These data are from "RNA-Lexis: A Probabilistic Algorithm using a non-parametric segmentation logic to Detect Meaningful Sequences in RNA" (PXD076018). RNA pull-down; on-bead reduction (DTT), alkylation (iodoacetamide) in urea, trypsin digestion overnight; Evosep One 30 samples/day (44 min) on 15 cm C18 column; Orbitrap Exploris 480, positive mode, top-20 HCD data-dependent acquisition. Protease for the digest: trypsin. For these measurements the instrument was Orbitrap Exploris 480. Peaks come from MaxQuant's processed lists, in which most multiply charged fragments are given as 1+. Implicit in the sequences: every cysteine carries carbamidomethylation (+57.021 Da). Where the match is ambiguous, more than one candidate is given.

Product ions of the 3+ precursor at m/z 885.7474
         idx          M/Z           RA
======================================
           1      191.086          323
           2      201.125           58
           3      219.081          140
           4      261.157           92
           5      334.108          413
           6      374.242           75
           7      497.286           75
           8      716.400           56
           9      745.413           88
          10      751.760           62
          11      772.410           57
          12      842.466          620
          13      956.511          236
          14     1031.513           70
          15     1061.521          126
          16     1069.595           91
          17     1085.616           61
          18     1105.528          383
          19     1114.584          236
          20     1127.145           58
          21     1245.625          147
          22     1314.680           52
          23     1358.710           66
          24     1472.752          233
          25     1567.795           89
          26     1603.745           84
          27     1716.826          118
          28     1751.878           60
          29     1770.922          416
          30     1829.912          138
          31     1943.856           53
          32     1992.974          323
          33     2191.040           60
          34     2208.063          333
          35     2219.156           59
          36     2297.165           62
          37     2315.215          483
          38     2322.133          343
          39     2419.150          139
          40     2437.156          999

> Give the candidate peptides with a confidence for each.
* SMDLSEYIIRGDDEEWNEVLNK (prob. 0.99)

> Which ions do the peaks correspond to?
191.086 -> a2; 201.125 -> LS internal; 219.081 -> b2; 261.157 -> y2; 334.108 -> b3; 374.242 -> y3; 716.400 -> y6; 1031.513 -> y8; 1061.521 -> y17^2; 1603.745 -> y13; 1716.826 -> y14; 1829.912 -> y15; 1992.974 -> y16; 2191.040 -> y18-H2O; 2322.133 -> y19; 2419.150 -> y20-H2O; 2437.156 -> y20

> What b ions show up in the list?
b2 and b3.

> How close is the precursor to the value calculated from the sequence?
The m/z should be 885.7463 in theory, so the error is +1.3 ppm.